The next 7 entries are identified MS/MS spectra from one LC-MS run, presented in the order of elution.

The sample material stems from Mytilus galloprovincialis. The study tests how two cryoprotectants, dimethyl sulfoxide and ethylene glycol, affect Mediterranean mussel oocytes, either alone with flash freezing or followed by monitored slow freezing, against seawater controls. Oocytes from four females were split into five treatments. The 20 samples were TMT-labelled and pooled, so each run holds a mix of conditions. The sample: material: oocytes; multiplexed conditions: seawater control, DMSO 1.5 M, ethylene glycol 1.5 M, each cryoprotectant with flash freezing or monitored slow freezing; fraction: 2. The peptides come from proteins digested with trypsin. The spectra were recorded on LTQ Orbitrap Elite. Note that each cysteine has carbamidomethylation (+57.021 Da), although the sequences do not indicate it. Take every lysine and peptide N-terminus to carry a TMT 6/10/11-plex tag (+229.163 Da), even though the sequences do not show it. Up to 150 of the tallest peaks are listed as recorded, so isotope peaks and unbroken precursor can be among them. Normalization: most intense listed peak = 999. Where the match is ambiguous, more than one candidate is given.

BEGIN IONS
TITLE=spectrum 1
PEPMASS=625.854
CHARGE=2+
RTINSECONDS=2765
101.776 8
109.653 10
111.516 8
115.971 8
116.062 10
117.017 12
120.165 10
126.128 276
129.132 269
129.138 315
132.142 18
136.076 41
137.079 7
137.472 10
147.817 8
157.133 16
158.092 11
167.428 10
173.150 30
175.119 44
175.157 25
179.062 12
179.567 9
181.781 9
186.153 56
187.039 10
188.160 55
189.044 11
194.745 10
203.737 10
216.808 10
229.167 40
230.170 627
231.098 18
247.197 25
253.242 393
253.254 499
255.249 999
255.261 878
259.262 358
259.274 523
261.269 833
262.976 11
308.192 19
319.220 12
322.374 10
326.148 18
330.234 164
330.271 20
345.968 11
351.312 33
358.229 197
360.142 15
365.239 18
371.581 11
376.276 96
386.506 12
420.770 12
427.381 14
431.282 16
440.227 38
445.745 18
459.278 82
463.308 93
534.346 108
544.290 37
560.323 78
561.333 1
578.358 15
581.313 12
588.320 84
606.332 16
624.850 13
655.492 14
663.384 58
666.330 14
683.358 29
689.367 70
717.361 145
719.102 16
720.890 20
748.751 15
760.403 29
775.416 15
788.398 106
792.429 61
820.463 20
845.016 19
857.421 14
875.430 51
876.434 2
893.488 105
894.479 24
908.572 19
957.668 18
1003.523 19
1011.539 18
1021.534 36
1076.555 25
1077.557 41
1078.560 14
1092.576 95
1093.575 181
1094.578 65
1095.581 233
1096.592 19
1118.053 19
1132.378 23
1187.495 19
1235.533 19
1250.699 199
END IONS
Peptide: QTEEASK
Confidence: 99%
Protein: Protein disulfide-isomerase (MGAL_10B042352, A0A8B6BL85) | Observed mass: 1249.693 Da
Explained peaks: y1 376.276, y2 463.308, y3 534.346, y4 663.384, y5 792.429, b1 358.229, b2 459.278, b3 588.320, b4 717.361, b5 788.398, b6 875.430, b6-H2O 857.421, a1 330.234, a2 431.282, a3 560.323, a4 689.367, a5 760.403, precursor 1250.699, whole tag 230.170, tag reporter 126.128, tag reporter 129.132, tag reporter 129.138, b6 13C 876.434

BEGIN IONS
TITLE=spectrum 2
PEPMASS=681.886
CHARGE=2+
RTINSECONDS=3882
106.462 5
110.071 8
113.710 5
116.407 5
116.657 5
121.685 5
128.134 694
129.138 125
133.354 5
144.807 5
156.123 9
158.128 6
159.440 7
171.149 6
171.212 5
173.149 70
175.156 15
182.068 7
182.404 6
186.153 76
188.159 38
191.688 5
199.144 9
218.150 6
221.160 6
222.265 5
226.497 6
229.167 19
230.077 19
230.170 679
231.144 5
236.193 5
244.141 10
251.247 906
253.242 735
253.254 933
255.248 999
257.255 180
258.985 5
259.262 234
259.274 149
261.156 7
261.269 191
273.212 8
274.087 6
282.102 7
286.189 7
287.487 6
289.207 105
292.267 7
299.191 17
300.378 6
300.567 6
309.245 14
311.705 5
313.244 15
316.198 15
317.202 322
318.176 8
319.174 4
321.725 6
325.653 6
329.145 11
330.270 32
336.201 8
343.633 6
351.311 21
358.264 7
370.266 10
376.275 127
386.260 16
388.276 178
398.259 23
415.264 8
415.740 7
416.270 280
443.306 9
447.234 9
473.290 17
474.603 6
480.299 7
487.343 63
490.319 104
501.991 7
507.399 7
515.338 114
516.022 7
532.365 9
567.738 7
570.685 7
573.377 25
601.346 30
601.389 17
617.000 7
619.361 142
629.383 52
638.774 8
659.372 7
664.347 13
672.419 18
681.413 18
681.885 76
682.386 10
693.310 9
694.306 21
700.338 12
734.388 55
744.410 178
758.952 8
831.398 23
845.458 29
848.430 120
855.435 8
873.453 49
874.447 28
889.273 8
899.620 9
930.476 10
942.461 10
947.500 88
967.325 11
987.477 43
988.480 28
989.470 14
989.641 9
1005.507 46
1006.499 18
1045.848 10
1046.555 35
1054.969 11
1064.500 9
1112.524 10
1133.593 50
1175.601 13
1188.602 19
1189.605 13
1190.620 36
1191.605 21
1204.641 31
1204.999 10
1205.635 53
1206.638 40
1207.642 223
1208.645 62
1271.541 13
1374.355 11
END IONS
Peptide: SVVNDENK
Confidence: 99%
Observed mass: 1361.757 Da
Explained peaks: y1 376.275, y2 490.319, y3 619.361, y4 734.388, y5 848.430, y6 947.500, b1 317.202, b2 416.270, b3 515.338, b4 629.383, b5 744.410, b6 873.453, y1-H2O 358.264, y2-NH3 473.290, y3-H2O 601.346, y5-NH3 831.398, y6-NH3 930.476, b2-H2O 398.259, b6-H2O 855.435, a1 289.207, a2 388.276, a3 487.343, a4 601.389, a6 845.458, precursor++ 681.885, VND internal 329.145, whole tag 230.170, tag reporter 128.134, tag reporter 129.138, precursor++ 13C 682.386

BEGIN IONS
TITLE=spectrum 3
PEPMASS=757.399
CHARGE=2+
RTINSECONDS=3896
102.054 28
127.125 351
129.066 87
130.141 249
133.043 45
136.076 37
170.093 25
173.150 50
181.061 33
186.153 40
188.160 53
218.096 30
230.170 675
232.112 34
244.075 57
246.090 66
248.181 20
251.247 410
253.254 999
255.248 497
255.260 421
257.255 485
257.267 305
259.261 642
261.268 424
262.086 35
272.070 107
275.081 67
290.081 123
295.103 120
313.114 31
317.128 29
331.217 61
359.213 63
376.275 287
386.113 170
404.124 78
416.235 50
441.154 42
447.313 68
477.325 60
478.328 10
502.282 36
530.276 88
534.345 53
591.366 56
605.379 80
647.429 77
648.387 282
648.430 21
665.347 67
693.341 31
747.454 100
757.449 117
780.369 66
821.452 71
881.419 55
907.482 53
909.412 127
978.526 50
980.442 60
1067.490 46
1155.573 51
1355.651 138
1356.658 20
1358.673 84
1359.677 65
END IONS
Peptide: EGNYSEASAK
Confidence: 99%
Protein: Tetratricopeptide repeat protein 21B (MGAL_10B001144, A0A8B6C4R0) | Observed mass: 1512.783 Da
Explained peaks: y1 376.275, y2 447.313, y3 534.345, y4 605.379, y6 821.452, y9 1155.573, b1 359.213, b2 416.235, b3 530.276, b4 693.341, b5 780.369, b6 909.412, b7 980.442, b8 1067.490, a1 331.217, a3 502.282, a4 665.347, a6 881.419, imm. E 102.054, imm. Y 136.076, whole tag 230.170, tag reporter 127.125, tag reporter 130.141

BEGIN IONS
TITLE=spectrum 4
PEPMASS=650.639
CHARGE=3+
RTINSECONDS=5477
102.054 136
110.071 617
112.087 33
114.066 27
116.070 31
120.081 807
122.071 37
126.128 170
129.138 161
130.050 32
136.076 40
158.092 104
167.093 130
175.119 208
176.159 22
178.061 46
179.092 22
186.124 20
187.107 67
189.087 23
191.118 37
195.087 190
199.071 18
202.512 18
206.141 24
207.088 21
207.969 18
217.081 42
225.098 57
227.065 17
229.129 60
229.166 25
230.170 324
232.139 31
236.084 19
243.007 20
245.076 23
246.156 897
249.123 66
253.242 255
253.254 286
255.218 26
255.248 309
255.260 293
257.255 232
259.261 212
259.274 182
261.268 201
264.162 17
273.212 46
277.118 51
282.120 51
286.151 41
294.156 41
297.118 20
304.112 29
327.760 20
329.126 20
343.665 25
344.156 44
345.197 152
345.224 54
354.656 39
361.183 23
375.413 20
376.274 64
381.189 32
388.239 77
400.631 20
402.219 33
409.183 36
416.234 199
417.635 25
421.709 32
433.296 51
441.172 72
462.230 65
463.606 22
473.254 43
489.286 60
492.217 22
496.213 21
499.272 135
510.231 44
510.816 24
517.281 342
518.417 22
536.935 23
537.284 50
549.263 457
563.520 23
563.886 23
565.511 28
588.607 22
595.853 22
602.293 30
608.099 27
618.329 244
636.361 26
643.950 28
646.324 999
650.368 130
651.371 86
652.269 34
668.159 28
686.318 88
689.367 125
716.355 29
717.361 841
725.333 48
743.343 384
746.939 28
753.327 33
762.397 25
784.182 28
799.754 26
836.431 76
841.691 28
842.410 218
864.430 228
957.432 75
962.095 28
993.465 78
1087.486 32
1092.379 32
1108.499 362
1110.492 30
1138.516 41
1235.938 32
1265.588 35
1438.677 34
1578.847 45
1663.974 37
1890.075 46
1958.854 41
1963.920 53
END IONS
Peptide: DATEAFEDVGHSTDAR
Confidence: 99%
Protein: Cytochrome b5 (MGAL_10B048882, A0A8B6BJ68) | Observed mass: 1948.895 Da
Explained peaks: y1 175.119, y2 246.156, y3 361.183, y4 462.230, y5 549.263, y6 686.318, y6++ 343.665, y7 743.343, y8 842.410, y8++ 421.709, y9 957.432, b1 345.197, b2 416.234, b3 517.281, b4 646.324, b5 717.361, b6 864.430, b7 993.465, b8 1108.499, y1-NH3 158.092, y2-NH3 229.129, y3-NH3 344.156, y7-H2O 725.333, b3-H2O 499.272, a2 388.239, a3 489.286, a4 618.329, a5 689.367, a6 836.431, GH-CO internal 167.093, ST internal 189.087, GH internal 195.087, TD-H2O internal 199.071, HS-H2O internal 207.088, TD internal 217.081, HS internal 225.098, ED-H2O internal 227.065, ED internal 245.076, FE-CO internal 249.123, FE internal 277.118, GHS internal 282.120, VGH internal 294.156, STD internal 304.112, VGHS internal 381.189, DVGH internal 409.183, HSTD internal 441.172, imm. E 102.054, imm. H 110.071, imm. R-NH3 112.087, imm. F 120.081, whole tag 230.170, tag reporter 126.128, tag reporter 129.138

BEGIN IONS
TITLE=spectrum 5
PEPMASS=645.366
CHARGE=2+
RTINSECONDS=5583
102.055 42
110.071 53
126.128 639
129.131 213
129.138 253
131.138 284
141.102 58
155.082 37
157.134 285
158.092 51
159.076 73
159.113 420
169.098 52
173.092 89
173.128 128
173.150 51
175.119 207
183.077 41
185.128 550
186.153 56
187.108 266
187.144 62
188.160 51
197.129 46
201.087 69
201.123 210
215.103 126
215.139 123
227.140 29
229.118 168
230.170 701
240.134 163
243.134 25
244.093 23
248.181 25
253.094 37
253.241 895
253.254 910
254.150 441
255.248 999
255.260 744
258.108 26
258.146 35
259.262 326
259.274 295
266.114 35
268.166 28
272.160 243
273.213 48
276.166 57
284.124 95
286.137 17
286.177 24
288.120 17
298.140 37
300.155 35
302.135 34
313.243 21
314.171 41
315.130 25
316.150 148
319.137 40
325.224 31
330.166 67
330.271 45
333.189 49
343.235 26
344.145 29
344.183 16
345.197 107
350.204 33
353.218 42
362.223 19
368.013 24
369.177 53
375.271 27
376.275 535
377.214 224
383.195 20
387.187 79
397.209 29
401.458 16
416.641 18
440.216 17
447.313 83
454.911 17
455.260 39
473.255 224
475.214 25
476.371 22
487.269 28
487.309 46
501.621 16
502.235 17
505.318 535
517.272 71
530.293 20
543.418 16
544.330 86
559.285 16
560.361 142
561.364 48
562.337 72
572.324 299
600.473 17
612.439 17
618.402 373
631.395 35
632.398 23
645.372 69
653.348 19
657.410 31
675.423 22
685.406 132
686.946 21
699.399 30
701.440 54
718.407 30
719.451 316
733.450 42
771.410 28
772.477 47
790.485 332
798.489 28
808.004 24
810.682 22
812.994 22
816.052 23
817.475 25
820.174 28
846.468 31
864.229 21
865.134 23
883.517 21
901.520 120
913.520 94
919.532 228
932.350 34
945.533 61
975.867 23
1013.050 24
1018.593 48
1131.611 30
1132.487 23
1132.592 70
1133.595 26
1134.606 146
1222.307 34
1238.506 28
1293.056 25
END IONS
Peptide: DQVLLDTTR
Confidence: 90%
Protein: Translocation protein SEC63 (MGAL_10B074798, A0A8B6FRU4) | Observed mass: 1288.717 Da
Explained peaks: y1 175.119, y2 276.166, y3 377.214, y6 718.407, y7 817.475, y8 945.533, b1 345.197, b2 473.255, b3 572.324, b4 685.406, b5 798.489, b6 913.520, y1-NH3 158.092, y4-NH3 475.214, a3 544.330, a4 657.410, whole tag 230.170, tag reporter 126.128, tag reporter 129.131, tag reporter 129.138, tag reporter 131.138

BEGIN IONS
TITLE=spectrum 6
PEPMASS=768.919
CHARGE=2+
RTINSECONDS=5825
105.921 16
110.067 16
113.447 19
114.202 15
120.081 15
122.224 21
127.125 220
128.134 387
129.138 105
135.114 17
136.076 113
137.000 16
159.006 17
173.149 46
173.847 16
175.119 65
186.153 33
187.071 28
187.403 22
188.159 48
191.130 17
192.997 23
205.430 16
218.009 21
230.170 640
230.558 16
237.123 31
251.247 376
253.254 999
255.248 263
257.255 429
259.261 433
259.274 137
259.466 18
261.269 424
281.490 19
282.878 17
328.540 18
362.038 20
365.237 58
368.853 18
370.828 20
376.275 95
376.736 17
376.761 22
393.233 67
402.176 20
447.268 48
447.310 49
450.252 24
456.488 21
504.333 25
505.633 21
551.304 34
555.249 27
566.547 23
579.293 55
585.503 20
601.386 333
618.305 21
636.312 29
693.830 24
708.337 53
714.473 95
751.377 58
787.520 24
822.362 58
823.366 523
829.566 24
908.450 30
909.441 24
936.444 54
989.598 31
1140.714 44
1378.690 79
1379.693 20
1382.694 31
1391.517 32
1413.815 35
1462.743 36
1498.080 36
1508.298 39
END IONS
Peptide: YGEEDLPGAK
Confidence: 99%
Protein: Tetratricopeptide repeat protein 30 (MGAL_10B014337, A0A8B6CPP5) | Observed mass: 1535.823 Da
Explained peaks: y1 376.275, y2 447.310, y3 504.333, y4 601.386, y5 714.473, b1 393.233, b2 450.252, b3 579.293, b4 708.337, b5 823.366, b6 936.444, a1 365.237, a3 551.304, a6 908.450, imm. Y 136.076, whole tag 230.170, tag reporter 127.125, tag reporter 128.134, tag reporter 129.138

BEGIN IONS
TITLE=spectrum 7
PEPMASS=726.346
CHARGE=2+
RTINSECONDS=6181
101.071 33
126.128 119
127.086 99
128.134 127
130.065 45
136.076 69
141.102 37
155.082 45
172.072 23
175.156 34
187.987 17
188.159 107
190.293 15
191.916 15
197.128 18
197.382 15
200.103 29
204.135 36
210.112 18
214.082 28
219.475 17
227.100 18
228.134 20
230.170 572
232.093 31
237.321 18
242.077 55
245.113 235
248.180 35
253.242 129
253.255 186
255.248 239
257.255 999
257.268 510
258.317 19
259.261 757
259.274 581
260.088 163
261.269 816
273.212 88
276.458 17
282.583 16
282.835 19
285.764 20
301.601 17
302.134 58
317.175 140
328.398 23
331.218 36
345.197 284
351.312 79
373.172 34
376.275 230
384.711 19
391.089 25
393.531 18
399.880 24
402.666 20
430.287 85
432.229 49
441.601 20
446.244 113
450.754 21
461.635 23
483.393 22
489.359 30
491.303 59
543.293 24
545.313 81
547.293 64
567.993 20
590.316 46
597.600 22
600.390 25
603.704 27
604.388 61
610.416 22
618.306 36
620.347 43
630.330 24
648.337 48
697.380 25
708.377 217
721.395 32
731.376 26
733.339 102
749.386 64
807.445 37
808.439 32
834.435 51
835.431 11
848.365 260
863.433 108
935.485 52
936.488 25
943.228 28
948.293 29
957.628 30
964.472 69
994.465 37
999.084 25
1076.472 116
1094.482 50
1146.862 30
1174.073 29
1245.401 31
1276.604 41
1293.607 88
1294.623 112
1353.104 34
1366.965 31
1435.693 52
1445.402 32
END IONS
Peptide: TDTTTNTWGPE
Confidence: 90%
Protein: Eukaryotic translation initiation factor 3 subunit E (MGAL_10B018328, A0A8B6E2U4) | Observed mass: 1450.677 Da
Explained peaks: y2 245.113, y3 302.134, b1 331.218, b2 446.244, b3 547.293, b4 648.337, b5 749.386, b6 863.433, b7 964.472, y2-H2O 227.100, b4-H2O 630.330, b5-H2O 731.376, a4 620.347, a5 721.395, a6 835.431, a7 936.488, whole tag 230.170, tag reporter 126.128, tag reporter 128.134